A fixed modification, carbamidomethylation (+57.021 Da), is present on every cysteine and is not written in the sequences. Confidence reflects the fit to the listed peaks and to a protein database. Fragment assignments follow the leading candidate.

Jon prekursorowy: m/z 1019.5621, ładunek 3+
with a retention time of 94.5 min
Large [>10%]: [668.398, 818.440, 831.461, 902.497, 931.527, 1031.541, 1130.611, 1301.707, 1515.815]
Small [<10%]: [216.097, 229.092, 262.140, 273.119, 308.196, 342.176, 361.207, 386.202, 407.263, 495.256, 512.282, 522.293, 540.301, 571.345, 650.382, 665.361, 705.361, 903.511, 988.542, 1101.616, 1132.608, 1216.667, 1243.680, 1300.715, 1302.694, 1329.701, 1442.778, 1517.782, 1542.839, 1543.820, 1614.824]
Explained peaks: y(2)+ +DK at 262.14, y(3)+ +V at 361.21, y(5)+ +PL at 571.35, y(6)+ +P at 668.40, y(7)+ +Y at 831.46, y(8)+ +A at 902.50, y(9)+ +E at 1031.54, y(10)+ +V at 1130.61, y(11)+ +I at 1243.68, y(12)+ +G at 1300.72, y(14)+ +SQ at 1515.82, b(6)+ at 705.36, b(7)+ +L at 818.44, b(8)+ +L at 931.53, b(9)+ +G at 988.54, b(10)+ +L at 1101.62, b(12)+ +NN at 1329.70, b(12)++ at 665.36, y(6)-H2O+ at 650.38, internal SQ at 216.10, internal NN at 229.09, internal SQG at 273.12, internal PPL at 308.20, internal LNN at 342.18, internal SQGI at 386.20, internal PPLV at 407.26, internal PPLVD at 522.29, y(12)+ 13C at 1301.71
Matches:
  LGQDKYLLGLNNLVSQGIVEAYPPLVDK (confident, 99%)
PTMs: none; Elemental formula: C140H226N34O42; Mass error: +1.7 ppm; Intensity explained: 84%; Taxon: Sordaria macrospora; Precursor neutral mass: 3055.664 Da; Residues whose order the peaks leave open: L1-Y6, L13-V14, S15-Q16, P24-L25, D27-K28

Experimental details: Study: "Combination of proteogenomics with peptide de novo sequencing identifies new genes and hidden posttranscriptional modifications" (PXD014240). The analysed material came from Sordaria macrospora. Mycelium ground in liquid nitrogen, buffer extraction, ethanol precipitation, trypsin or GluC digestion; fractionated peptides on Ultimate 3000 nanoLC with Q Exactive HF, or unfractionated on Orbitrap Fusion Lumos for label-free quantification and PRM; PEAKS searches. The sample: strain: R19027 (wild type); genotype: wild type; genome: PRJNA391581; material: mycelium; time: 7 days; medium: BMM liquid medium; method: trypsin digestion, pH 8. Digestion protease: trypsin.